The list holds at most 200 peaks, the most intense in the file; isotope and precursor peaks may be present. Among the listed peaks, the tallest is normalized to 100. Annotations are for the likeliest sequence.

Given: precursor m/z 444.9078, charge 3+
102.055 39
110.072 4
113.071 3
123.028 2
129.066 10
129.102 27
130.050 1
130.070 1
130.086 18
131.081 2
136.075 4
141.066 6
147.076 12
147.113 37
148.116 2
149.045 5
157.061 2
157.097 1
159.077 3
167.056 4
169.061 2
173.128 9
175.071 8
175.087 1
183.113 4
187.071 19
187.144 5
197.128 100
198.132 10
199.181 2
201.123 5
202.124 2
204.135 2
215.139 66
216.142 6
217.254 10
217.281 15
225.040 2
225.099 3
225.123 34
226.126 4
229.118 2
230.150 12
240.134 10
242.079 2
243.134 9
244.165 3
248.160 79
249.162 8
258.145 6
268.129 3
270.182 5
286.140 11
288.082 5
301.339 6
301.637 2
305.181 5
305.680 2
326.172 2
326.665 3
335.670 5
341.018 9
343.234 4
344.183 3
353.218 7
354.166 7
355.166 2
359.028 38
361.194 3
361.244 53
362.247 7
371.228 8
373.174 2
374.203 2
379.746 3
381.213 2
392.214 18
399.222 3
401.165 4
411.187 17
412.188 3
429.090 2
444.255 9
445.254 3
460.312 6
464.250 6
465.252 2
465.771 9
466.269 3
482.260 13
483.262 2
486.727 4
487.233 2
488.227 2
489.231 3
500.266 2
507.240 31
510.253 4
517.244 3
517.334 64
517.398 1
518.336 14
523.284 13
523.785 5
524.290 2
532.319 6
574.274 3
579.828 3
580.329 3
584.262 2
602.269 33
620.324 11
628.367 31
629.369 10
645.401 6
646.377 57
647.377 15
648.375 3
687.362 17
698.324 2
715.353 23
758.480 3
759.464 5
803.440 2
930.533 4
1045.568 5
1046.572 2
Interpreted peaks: 147.113 y1 | 532.319 y4 | 645.401 y5 | 758.480 y6 | 379.746 y6^2 | 930.533 y8 | 465.771 y8^2 | 1045.568 y9 | 523.284 y9^2 | 579.828 y10^2 | 175.071 b2 | 129.102 y1-H2O | 130.086 y1-NH3 | 258.145 y2-NH3 | 628.367 y5-NH3 | 371.228 y6-NH3^2 | 157.061 b2-H2O | 147.076 a2 | 148.116 y1 isotope | 466.269 y8^2 isotope | 523.785 y9^2 isotope | 524.290 y9^2 2nd isotope | 580.329 y10^2 isotope | 629.369 y5-NH3 isotope | 1046.572 y9 isotope
Candidates:
1) SSLDGDIIRTQK [90%]
Share of listed intensity explained: 17% | Bond coverage: 7 of 11 | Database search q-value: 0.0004 | Order not fixed by the main ion series: G5-D6, R9-Q11
Looks chimeric with: ERVCNLIDSGTK [z=3] - 248.160 y2 | 305.181 y3 | 392.214 y4 | 488.227 b4 | 507.240 y5 | 602.269 b5 | 620.324 y6 | 715.353 b6

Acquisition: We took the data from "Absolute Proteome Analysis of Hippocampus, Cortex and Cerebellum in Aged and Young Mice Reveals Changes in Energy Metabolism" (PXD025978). The sample comes from Mus musculus. Recorded for this sample: strain: C57BL/10J; extract: SDS lysate, MED FASP LysC and trypsin digest. Peptides were generated by digestion with trypsin. The mass spectrometer used was Q Exactive HF, with HCD as the fragmentation method.